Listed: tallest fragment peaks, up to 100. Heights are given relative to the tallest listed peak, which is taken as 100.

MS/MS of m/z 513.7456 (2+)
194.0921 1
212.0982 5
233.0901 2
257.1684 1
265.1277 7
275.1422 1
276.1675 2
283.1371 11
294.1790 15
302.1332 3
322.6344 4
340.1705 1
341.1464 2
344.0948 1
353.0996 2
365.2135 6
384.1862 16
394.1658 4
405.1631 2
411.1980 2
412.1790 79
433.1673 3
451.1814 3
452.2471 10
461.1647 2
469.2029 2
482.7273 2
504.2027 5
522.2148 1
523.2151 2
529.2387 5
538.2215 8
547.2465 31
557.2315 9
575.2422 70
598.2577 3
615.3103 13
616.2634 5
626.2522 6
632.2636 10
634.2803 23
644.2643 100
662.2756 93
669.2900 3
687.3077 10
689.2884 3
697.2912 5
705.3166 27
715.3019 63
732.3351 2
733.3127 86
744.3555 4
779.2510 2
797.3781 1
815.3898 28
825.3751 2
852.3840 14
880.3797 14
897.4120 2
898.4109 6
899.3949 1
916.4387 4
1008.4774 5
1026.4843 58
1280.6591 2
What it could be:
1) QT[Dehydrated]AEYSAFK (leaning)
Observed mass: 1025.477 Da
Ions assigned: 644.2643 b6-H2O | 662.2756 b6 | 733.3127 b7 | 412.1790 b4 | 575.2422 b5 | 715.3019 b7-H2O | 1026.4843 p | 547.2465 a5 | 815.3898 y7 | 705.3166 a7 | 634.2803 a6 | 384.1862 a4 | 294.1790 y2 | 852.3840 a8 | 880.3797 b8 | 615.3103 y5 | 283.1371 b3 | 452.2471 y4 | 557.2315 b5-H2O | 265.1277 b3-H2O | 365.2135 y3 | 212.0982 b2 | 744.3555 y6 | 394.1658 b4-H2O | 451.1814 internal-AEYS | 276.1675 y2-H2O | 469.2029 internal-YSAF | 797.3781 y7-H2O | 194.0921 b2-H2O

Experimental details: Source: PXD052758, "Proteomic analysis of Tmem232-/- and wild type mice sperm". The sample analysed here came from Mus musculus. Sperm lysed in 8 M urea with protease inhibitors, sonicated, BCA-quantified, trypsin-digested, TMT-labelled; UPLC coupled to timsTOF Pro; MaxQuant search against UniProt mouse. Conditions of this sample: material: sperm from caudal epididymis; time: 8 weeks old; multiplexed genotypes: Tmem232 knockout and wild type. Digest: trypsin. Acquisition was done on timsTOF Pro. Peaks come from MaxQuant's processed lists, in which most multiply charged fragments are given as 1+.